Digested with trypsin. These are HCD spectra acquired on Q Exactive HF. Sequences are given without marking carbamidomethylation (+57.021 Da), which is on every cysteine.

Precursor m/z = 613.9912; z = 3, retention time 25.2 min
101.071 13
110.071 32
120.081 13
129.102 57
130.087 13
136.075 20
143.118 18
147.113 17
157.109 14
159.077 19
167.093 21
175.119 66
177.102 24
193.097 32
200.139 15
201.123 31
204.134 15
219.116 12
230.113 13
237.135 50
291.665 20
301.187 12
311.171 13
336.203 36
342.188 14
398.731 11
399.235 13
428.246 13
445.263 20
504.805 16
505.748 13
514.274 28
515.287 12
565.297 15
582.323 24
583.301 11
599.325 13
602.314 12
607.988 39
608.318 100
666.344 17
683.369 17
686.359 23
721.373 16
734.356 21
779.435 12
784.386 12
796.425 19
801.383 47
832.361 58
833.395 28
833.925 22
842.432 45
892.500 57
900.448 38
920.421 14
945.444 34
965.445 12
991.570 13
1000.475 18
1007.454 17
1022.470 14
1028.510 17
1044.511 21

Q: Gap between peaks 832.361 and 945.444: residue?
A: The gap amounts to 113.083; the matching residue is leucine or isoleucine (L/I) at residue mass 113.084.

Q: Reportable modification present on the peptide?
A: Modifications to report: none.

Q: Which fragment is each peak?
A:
y1: 175.119
y4: 445.263
y5: 582.323
y5 2+: 291.665
y6: 683.369
y6 2+: 342.188
y7 2+: 398.731
y9 2+: 504.805
y13 2+: 721.373
y15 2+: 842.432
b3: 399.235
b7: 832.361
b8: 945.444
b9: 1044.511
y1-H2O: 157.109
y5-NH3: 565.297
y6-NH3: 666.344
y9-NH3: 991.570
y15-NH3 2+: 833.925
prec-H2O 3+: 607.988
prec-NH3 3+: 608.318
imm(H): 110.071

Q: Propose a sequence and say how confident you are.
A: RLEGCSEIVLTHGGRR
Assignment confidence: high, 99%

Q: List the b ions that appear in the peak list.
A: b3, b7, b8 and b9.

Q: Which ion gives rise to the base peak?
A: The ion at m/z 608.318 is prec-NH3 3+, corresponding to the whole peptide after loss of ammonia.